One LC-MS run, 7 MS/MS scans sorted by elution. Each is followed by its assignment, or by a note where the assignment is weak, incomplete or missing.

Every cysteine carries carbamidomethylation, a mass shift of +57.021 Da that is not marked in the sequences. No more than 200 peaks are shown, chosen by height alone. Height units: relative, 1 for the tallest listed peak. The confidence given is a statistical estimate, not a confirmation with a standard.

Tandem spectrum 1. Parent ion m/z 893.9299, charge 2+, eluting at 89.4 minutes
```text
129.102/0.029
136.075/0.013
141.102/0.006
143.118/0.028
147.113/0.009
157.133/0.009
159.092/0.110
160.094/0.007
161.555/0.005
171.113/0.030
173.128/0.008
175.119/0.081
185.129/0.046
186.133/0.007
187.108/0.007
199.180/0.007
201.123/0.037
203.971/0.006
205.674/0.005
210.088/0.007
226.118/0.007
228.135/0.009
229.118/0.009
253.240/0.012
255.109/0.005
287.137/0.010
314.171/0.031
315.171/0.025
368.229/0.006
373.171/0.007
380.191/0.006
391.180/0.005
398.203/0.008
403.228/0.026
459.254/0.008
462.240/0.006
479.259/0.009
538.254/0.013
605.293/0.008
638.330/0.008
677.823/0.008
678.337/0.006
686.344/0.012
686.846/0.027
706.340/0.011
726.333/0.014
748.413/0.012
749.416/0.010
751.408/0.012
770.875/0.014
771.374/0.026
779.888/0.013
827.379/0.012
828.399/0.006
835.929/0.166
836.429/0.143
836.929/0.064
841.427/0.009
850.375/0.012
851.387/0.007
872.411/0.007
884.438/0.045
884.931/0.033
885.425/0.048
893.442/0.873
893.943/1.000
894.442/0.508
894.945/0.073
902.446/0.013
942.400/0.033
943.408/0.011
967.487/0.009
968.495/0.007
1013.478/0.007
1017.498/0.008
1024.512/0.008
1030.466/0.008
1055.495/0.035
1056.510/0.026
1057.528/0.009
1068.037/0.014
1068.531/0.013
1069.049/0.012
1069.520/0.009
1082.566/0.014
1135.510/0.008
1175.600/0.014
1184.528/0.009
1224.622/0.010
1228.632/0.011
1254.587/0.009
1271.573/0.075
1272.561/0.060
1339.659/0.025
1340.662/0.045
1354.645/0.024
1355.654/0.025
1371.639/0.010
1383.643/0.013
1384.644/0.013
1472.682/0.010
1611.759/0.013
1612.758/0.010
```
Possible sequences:
- GLGSTVSEIDTSTFEDK via the M+1 peak [99%]
Formula: C75H120N18O32 | Order taken from the database: G1-L2, S4-V6, S12-T13, E15-D16
Fragment matches: 147.113 y1, 391.180 y3, 538.254 y4, 726.333 y6, 827.379 y7, 942.400 y8, 1055.495 y9, 1184.528 y10, 1271.573 y11, 171.113 b2, 228.135 b3, 129.102 y1-H2O, 373.171 y3-H2O, 398.203 b5-H2O, 143.118 a2, 943.408 y8 M+1

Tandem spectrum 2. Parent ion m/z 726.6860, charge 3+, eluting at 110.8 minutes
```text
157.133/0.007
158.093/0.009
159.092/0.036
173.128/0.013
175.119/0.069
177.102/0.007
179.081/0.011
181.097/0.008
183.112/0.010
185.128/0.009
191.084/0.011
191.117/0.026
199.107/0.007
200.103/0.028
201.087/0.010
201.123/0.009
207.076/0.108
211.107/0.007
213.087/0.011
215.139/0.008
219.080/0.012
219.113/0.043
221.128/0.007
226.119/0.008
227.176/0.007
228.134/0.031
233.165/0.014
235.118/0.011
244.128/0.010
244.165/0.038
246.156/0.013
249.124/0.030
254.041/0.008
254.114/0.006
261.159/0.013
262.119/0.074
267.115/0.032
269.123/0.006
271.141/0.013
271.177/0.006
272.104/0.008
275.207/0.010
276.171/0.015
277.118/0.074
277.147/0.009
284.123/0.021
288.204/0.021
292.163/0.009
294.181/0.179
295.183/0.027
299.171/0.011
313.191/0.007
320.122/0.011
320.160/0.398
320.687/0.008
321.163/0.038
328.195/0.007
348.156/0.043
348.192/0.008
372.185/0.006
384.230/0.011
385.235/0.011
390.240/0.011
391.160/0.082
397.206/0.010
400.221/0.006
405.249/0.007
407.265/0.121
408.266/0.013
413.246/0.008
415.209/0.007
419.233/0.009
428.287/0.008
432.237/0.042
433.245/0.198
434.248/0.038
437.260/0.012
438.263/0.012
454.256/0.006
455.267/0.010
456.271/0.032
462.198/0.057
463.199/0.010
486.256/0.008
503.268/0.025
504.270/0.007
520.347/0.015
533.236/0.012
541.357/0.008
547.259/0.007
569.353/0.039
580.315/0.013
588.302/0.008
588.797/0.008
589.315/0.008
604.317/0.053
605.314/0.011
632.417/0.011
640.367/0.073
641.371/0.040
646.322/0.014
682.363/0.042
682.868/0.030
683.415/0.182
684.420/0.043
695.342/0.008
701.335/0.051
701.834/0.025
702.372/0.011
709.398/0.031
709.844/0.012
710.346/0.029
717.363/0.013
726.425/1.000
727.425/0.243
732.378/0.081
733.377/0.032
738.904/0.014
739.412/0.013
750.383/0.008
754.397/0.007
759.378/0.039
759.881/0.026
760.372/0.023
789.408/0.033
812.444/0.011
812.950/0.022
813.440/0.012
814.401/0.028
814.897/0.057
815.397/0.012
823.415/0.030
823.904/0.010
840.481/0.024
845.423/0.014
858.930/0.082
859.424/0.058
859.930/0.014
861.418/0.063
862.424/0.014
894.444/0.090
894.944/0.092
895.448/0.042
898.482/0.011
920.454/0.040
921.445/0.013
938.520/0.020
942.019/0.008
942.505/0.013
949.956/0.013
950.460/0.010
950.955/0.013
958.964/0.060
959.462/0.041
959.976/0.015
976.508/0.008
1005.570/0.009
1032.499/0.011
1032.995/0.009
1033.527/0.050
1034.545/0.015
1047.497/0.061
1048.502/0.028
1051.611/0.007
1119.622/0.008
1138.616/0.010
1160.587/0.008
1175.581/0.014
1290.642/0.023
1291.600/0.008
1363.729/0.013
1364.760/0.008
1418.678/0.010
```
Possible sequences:
- (+43.01)-AFEAAQVQDKWEQTAWAR [90%]
Formula: C97H140N28O30 | Precursor mass error: +3.3 ppm | Order taken from the database: Q8-D9
Fragment matches: 175.119 y1, 246.156 y2, 432.237 y3, 503.268 y4, 604.317 y5, 732.378 y6, 861.418 y7, 1047.497 y8, 1175.581 y9, 588.302 y9²⁺, 1418.678 y11, 709.844 y11²⁺, 759.378 y12²⁺, 823.415 y13²⁺, 858.930 y14²⁺, 894.444 y15²⁺, 958.964 y16²⁺, 1032.499 y17²⁺, 262.119 b2, 391.160 b3, 462.198 b4, 533.236 b5, 760.372 b7, 158.093 y1-NH3, 415.209 y3-NH3, 701.335 y11-NH3²⁺, 750.383 y12-H2O²⁺, 814.401 y13-H2O²⁺, 814.897 y13-NH3²⁺, 949.956 y16-H2O²⁺, 271.141 int. AAQ, 299.171 int. AQV, 348.156 int. FEA, 372.185 int. QDK, 159.092 imm W, 463.199 b4 M+1, 504.270 y4 M+1, 701.834 y11-NH3²⁺ M+1, 733.377 y6 M+1, 759.881 y12²⁺ M+1, 815.397 y13-NH3²⁺ M+1, 859.424 y14²⁺ M+1, 859.930 y14²⁺ M+2, 862.424 y7 M+1, 894.944 y15²⁺ M+1, 895.448 y15²⁺ M+2, 950.460 y16-H2O²⁺ M+1, 950.955 y16-H2O²⁺ M+2, 959.462 y16²⁺ M+1, 1032.995 y17²⁺ M+1, 1048.502 y8 M+1

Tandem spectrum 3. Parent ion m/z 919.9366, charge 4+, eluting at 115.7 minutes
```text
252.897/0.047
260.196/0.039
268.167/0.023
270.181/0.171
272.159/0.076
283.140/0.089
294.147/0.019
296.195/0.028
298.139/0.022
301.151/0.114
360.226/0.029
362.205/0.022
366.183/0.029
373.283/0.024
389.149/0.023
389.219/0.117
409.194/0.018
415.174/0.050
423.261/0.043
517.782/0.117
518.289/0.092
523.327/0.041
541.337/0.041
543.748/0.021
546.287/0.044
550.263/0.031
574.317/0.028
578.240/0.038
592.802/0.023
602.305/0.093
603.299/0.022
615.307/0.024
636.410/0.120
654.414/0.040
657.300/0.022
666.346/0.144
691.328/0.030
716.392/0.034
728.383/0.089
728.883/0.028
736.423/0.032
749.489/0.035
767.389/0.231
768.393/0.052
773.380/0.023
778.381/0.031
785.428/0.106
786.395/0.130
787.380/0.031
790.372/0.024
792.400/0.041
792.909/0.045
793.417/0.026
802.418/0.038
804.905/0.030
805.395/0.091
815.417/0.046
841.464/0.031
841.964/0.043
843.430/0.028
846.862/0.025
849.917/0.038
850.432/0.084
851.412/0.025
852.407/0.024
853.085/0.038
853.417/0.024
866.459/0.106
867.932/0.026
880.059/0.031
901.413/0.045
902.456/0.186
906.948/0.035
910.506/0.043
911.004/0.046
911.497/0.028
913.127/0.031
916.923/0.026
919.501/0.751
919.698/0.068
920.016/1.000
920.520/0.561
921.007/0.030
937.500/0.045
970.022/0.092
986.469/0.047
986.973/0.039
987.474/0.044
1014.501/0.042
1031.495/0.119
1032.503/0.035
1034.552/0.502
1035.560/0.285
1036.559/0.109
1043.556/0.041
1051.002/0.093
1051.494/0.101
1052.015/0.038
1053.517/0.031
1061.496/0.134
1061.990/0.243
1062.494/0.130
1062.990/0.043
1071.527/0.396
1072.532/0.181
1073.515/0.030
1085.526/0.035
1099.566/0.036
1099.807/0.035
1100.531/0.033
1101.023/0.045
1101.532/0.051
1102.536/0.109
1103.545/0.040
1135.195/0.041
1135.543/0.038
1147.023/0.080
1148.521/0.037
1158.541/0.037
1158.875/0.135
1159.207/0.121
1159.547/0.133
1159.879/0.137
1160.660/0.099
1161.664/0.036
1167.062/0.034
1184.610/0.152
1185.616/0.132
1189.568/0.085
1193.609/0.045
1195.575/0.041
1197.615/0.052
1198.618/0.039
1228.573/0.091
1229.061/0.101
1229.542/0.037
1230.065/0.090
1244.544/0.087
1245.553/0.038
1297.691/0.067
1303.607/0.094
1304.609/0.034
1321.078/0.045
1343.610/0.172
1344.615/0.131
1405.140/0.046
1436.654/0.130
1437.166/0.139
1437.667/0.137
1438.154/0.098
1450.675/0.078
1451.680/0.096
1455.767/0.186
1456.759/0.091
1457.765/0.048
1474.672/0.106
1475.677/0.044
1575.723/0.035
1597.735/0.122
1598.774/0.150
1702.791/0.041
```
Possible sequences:
- SIAFFVHPDDDVMVECLDGSNKYPAVTGGEYLK via the M+3 peak [99%]
Formula: C164H245N39O53S2 | Order taken from the database: S1-I2, F4-H7, P8-D9, C16-L17, G19-K22, G28-E30, L32-K33
Fragment matches: 260.196 y2, 423.261 y3, 666.346 y6, 767.389 y7, 866.459 y8, 937.500 y9, 1034.552 y10, 517.782 y10²⁺, 1197.615 y11, 792.400 y15²⁺, 849.917 y16²⁺, 986.469 y18²⁺, 1051.002 y19²⁺, 1100.531 y20²⁺, 1436.654 y26²⁺, 1158.541 y31³⁺, 272.159 b3, 802.418 b7, 1014.501 b9, 1244.544 b11, 1343.610 b12, 1474.672 b13, 787.380 b14²⁺, 1702.791 b15, 778.381 b14-H2O²⁺, 268.167 int. PAV, 366.183 int. AFF, 389.149 int. VEC, 389.219 int. KYP, 768.393 y7 M+1, 986.973 y18²⁺ M+1, 987.474 y18²⁺ M+2, 1035.560 y10 M+1, 1036.559 y10 M+2, 1158.875 y31³⁺ M+1, 1159.207 y31³⁺ M+2, 1159.547 y31³⁺ M+3, 1198.618 y11 M+1, 1245.553 b11 M+1, 1344.615 b12 M+1, 1437.166 y26²⁺ M+1, 1437.667 y26²⁺ M+2, 1475.677 b13 M+1

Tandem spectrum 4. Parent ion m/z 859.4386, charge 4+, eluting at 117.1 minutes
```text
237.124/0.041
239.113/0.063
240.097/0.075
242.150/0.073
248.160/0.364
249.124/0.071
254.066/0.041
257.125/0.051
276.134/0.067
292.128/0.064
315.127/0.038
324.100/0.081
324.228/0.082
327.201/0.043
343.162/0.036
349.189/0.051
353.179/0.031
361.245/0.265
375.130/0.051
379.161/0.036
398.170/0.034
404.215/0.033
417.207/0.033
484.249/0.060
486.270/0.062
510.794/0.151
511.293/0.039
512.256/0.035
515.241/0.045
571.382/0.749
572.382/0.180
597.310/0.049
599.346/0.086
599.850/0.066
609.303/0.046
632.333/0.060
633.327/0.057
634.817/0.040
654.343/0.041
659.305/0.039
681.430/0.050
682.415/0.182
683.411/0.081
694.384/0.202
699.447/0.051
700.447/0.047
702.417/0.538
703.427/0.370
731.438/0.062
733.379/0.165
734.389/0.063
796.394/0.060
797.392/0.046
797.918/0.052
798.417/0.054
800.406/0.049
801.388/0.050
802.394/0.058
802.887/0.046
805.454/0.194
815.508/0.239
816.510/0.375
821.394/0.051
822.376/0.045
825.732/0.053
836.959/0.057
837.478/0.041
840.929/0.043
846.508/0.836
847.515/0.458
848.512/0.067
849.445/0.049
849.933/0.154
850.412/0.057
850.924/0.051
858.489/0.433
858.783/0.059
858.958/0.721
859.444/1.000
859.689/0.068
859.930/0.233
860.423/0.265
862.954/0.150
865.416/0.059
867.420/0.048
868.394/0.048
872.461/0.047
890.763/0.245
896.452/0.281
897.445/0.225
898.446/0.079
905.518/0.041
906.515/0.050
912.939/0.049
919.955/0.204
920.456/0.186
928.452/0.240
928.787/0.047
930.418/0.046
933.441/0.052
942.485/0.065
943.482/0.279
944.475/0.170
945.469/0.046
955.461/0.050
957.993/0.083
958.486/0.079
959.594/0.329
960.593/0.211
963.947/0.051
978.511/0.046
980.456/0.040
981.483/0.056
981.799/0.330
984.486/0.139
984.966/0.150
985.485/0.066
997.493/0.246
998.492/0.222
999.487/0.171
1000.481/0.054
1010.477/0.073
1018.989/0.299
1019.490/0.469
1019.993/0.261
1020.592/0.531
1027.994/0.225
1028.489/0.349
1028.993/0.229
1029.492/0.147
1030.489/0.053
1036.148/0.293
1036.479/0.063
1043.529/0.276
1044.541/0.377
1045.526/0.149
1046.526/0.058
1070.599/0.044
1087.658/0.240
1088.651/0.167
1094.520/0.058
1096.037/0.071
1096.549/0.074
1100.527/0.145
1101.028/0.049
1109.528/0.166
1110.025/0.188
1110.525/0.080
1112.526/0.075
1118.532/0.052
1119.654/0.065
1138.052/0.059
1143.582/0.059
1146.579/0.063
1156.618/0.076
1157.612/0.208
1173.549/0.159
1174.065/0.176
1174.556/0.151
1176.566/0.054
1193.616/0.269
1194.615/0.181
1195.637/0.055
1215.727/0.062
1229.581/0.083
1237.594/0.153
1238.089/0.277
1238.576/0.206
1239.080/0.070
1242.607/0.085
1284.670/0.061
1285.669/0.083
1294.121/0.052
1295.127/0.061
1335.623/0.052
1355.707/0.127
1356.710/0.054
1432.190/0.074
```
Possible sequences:
- GKYYAVNFPLRDGIEDESYQQIFQPIITK via the M+2 peak [50%]
- GKYYAVNFPLRDGIEDESYQ(+0.98)QIFQPIITK via the M+1 peak [30%]
- GKYYAVNFPLRDGIEDESYQQ(+0.98)IFQPIITK via the M+1 peak [15%]
The 1 Da shift has two readings: isotope or deamidation.
Fragment matches (best match): 248.160 y2, 361.245 y3, 571.382 y5, 699.447 y6, 846.508 y7, 959.594 y8, 1087.658 y9, 1215.727 y10, 349.189 b3, 512.256 b4, 796.394 b7, 943.482 b8, 797.918 b14²⁺, 919.955 b16²⁺, 984.486 b17²⁺, 1027.994 b18²⁺, 1109.528 b19²⁺, 1173.549 b20²⁺, 1237.594 b21²⁺, 1294.121 b22²⁺, 681.430 y6-H2O, 682.415 y6-NH3, 599.346 y10-H2O²⁺, 1018.989 b18-H2O²⁺, 1019.490 b18-NH3²⁺, 1100.527 b19-H2O²⁺, 324.228 int. PII, 379.161 int. SYQ, 398.170 int. YYA, 486.270 int. IFQP, 572.382 y5 M+1, 599.850 y10-H2O²⁺ M+1, 700.447 y6 M+1, 797.392 b7 M+1, 798.417 b14²⁺ M+1, 847.515 y7 M+1, 848.512 y7 M+2, 920.456 b16²⁺ M+1, 960.593 y8 M+1, 1019.993 b18-NH3²⁺ M+1, 1028.489 b18²⁺ M+1, 1028.993 b18²⁺ M+2, 1029.492 b18²⁺ M+3, 1101.028 b19-H2O²⁺ M+1, 1110.025 b19²⁺ M+1, 1110.525 b19²⁺ M+2, 1238.089 b21²⁺ M+1

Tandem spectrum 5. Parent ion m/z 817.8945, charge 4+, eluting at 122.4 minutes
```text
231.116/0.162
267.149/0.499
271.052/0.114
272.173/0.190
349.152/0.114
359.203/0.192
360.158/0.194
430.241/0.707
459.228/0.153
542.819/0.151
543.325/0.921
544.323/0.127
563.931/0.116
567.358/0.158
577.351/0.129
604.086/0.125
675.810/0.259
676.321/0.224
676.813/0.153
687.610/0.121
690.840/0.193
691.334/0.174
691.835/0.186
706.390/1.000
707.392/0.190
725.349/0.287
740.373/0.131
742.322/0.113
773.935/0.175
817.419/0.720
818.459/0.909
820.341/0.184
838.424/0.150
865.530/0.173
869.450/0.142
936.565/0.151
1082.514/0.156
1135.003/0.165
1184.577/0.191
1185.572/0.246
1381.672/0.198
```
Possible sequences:
- FFPNLEDKVEYFDVGSPVSNNYYIASPR via the M+1 peak [60%]
- FFPN(+0.98)LEDKVEYFDVGSPVSNNYYIASPR [20%]
The 1 Da shift has two readings: isotope or deamidation.
Fragment matches (best match): 272.173 y2, 359.203 y3, 430.241 y4, 543.325 y5, 706.390 y6, 869.450 y7, 1184.577 y10, 690.840 y12²⁺, 1381.672 y24²⁺, 725.349 y13-H2O²⁺, 267.149 a2, 544.323 y5 M+1, 707.392 y6 M+1, 1185.572 y10 M+1

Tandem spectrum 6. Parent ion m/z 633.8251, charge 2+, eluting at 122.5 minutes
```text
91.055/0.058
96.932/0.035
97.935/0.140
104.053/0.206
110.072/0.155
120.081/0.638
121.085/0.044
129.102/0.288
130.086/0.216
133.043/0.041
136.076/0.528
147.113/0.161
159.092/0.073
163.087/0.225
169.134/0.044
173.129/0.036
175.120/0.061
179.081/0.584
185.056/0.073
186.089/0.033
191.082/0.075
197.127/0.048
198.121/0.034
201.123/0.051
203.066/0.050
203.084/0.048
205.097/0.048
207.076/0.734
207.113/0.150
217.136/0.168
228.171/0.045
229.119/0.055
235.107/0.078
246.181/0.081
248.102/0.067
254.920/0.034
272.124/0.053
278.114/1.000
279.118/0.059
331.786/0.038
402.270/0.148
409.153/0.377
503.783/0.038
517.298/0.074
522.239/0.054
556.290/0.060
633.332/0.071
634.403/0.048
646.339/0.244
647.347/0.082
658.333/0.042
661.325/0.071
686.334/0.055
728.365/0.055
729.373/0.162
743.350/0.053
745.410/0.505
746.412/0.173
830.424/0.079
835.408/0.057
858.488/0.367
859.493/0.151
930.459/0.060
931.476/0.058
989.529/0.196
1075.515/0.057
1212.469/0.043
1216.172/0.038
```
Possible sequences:
- (+43.01)-YAMLVEDGVVK [90%]
Formula: C56H91N13O18S | Precursor mass error: +2.4 ppm | Order taken from the database: G8-V9
Fragment matches: 147.113 y1, 246.181 y2, 402.270 y4, 517.298 y5, 646.339 y6, 745.410 y7, 858.488 y8, 989.529 y9, 207.076 b1, 278.114 b2, 409.153 b3, 522.239 b4, 129.102 y1-H2O, 130.086 y1-NH3, 228.171 y2-H2O, 179.081 a1, 201.123 int. VE-CO, 203.084 int. AM, 229.119 int. VE, 272.124 int. DGV, 104.053 imm M, 136.076 imm Y, 279.118 b2 M+1, 647.347 y6 M+1, 746.412 y7 M+1, 859.493 y8 M+1

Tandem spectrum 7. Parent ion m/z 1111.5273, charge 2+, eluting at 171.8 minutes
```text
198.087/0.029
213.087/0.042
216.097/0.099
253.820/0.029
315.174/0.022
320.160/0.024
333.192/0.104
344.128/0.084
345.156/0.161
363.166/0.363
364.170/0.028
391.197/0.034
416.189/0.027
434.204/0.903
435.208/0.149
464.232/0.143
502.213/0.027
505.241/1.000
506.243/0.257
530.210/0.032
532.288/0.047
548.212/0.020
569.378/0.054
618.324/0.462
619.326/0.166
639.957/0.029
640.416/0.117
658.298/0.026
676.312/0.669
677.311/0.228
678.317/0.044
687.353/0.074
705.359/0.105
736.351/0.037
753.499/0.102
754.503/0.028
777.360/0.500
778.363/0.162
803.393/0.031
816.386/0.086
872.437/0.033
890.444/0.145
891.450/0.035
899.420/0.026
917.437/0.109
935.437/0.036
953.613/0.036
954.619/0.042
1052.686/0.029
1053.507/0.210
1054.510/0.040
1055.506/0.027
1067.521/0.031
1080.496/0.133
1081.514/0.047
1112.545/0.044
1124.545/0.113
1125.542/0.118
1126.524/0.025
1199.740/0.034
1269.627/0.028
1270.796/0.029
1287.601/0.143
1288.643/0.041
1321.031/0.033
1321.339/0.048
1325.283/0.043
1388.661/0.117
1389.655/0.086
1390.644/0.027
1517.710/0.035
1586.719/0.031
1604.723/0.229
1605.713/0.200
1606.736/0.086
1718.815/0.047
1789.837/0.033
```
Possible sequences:
- (+43.01)-ATFAAISETYAYLTPDMWK [90%]
Formula: C103H148N22O31S | Precursor mass error: -0.0 ppm | Order taken from the database: A1-T2, P15-D16, W18-K19
Fragment matches: 333.192 y2, 464.232 y3, 676.312 y5, 777.360 y6, 890.444 y7, 1053.507 y8, 1124.545 y9, 1287.601 y10, 1388.661 y11, 1517.710 y12, 1604.723 y13, 216.097 b2, 363.166 b3, 434.204 b4, 505.241 b5, 618.324 b6, 705.359 b7, 658.298 y5-H2O, 872.437 y7-H2O, 1586.719 y13-H2O, 198.087 b2-H2O, 345.156 b3-H2O, 416.189 b4-H2O, 816.386 b8-H2O, 917.437 b9-H2O, 1080.496 b10-H2O, 213.087 int. PD, 320.160 int. TFA, 344.128 int. PDM, 391.197 int. TFAA, 530.210 int. PDMW, 364.170 b3 M+1, 435.208 b4 M+1, 506.243 b5 M+1, 619.326 b6 M+1, 677.311 y5 M+1, 678.317 y5 M+2, 778.363 y6 M+1, 891.450 y7 M+1, 1054.510 y8 M+1, 1055.506 y8 M+2, 1125.542 y9 M+1, 1389.655 y11 M+1, 1605.713 y13 M+1

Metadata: Organism of origin: Nematostella vectensis. The enzyme used for digestion was trypsin. MS/MS on Q Exactive, fragmentation by HCD.